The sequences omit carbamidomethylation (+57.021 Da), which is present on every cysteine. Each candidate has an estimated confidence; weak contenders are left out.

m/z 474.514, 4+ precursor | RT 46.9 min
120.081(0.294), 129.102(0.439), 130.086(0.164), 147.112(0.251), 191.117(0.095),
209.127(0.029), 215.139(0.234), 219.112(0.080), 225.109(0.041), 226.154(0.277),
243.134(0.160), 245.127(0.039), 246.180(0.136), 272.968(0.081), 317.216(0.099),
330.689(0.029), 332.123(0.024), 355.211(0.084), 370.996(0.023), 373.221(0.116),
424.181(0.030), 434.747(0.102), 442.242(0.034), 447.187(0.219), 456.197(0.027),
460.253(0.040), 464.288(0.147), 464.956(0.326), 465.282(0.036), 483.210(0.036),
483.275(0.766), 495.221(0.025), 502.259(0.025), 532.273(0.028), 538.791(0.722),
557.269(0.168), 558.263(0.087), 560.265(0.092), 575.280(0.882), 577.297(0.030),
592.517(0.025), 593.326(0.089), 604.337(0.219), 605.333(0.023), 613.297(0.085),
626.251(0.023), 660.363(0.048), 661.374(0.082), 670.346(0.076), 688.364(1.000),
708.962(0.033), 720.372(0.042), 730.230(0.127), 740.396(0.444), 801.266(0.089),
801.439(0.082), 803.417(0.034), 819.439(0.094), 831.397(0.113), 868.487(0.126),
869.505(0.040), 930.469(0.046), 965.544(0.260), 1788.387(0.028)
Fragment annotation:
y1 +K	147.112
y2 +V	246.180
y3 +A	317.216
y4 +F	464.288
y5 +E	593.326
y6 +F	740.396
y7 +K	868.487
y7++	434.747
y8 +P	965.544
y8++	483.275
y10++ +IE	604.337
b2 +KP	226.154
b3 +F	373.221
b4 +S	460.253
b5 +D	575.280
b6 +I	688.364
b7 +I	801.439
y1-H2O	129.102
y1-NH3	130.086
y9-H2O++	538.791
b2-NH3	209.127
b3-H2O	355.211
b4-H2O	442.242
b5-H2O	557.269
b6-H2O	670.346
int FA-CO	191.117
int IE-CO	215.139
int FA	219.112
int IE	243.134
int PF	245.127
int PFSD	447.187
int FEFA	495.221
int PFSDI	560.265
int PKFEFA	720.372
imm(F)	120.081
Proposed peptides:
- KPFSDIIEPKFEFAVK (firm, 99%)
Monoisotopic mass: 1894.0240 Da
Backbone bonds with an ion: 14 of 15
From protein: Peroxisome proliferator-activated receptor delta (PPARD, Q03181)
Protein positions: 322-337
Residues the ladder does not order: K1-P2

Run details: Material from Homo sapiens was analysed. The proteins had been digested by trypsin. The fragments were produced by HCD.